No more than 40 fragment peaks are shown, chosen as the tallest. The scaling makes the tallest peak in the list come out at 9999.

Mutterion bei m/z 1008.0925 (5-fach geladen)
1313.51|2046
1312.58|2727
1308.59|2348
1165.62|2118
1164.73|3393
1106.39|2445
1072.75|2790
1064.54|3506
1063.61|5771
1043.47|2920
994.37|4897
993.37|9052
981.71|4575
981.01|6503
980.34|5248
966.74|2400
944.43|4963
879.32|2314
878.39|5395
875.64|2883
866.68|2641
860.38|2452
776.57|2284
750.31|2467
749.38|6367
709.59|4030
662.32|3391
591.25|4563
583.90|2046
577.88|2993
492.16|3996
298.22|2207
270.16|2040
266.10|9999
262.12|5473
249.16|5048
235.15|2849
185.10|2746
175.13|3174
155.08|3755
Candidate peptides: none found

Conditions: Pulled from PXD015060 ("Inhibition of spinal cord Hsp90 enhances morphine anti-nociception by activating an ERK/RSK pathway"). The sample was prepared from Mus musculus. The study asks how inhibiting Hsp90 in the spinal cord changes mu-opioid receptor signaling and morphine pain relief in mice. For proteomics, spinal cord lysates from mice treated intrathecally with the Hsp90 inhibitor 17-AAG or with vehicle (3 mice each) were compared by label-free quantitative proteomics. Experimental condition: material: spinal cord lysate; extract: SDS-PAGE gel slice, in-gel trypsin digest. Spectra were acquired on Orbitrap Fusion Lumos. Low-resolution MS/MS; allow 0.5 m/z on fragment masses.